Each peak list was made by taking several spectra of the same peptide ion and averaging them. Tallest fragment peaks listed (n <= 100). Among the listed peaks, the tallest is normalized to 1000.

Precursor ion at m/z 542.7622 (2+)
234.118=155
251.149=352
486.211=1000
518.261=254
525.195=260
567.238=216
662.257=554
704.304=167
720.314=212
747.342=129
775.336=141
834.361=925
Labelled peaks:
ion	m/z
y(4)	518.261
y(6) +SD	720.314
y(7) +N	834.361
y(8)(2+) +H	486.211
b(2) +LH	251.149
b(5) +NSD	567.238
b(6) +H	704.304
b(7) +A	775.336
a(7)	747.342
Assignment: LHNSDHAYK
Confidence: 0.99
PTMs: none; Backbone bonds with an ion: 6 of 8; Order not shown by the fragments: S4-D5, Y8-K9

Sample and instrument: The sample is from Zea mays. Peptides were fragmented with CID.